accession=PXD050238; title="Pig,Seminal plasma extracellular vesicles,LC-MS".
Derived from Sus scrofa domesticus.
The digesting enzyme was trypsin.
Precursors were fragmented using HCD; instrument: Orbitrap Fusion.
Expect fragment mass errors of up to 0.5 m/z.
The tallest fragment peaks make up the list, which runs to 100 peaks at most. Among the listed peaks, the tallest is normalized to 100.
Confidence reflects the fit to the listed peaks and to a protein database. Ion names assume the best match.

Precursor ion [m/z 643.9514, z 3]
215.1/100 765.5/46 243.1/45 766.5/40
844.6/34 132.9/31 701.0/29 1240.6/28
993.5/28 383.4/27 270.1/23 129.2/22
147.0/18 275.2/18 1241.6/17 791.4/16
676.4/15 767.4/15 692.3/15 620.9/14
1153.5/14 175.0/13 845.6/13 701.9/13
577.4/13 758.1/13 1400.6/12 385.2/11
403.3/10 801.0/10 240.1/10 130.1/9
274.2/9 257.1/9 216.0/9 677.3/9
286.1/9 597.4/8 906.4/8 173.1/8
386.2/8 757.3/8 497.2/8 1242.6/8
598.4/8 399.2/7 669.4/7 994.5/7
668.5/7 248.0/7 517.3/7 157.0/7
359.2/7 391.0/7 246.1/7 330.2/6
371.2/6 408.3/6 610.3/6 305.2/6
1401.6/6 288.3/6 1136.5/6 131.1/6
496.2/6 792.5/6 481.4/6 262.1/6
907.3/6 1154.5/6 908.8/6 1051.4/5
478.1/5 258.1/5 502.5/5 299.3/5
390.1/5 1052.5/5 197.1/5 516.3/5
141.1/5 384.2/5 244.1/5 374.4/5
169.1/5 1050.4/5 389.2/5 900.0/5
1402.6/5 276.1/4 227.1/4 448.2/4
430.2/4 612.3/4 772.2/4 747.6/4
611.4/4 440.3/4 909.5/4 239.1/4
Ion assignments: 147.0 y1 | 275.2 y2 | 403.3 y3 | 516.3 y4 | 676.4 y5 | 791.4 y6 | 906.4 y7 | 993.5 y8 | 497.2 y8 2+ | 1153.5 y9 | 577.4 y9 2+ | 1240.6 y10 | 620.9 y10 2+ | 1400.6 y11 | 701.0 y11 2+ | 757.3 y12 2+ | 801.0 y13 2+ | 844.6 y14 2+ | 243.1 b2 | 330.2 b3 | 129.2 y1-H2O | 1136.5 y9-NH3 | 399.2 b4-H2O | 215.1 a2 | 385.2 y9 3+ or y3-H2O | 792.5 y6 13C | 907.3 y7 13C | 994.5 y8 13C | 1154.5 y9 13C | 1241.6 y10 13C | 1401.6 y11 13C
Match: LESSLC[+57.0215]SC[+57.0215]SDDC[+57.0215]LQKK, probability 0.99
Mods: carbamidomethylation on C6, carbamidomethylation on C8 and carbamidomethylation on C12
Elemental formula: C75H128N22O31S3
Precursor error: +2.4 ppm
Bonds covered: 14 of 15
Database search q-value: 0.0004
Measured neutral mass: 1928.832 Da
Order not fixed by the main ion series: L1-E2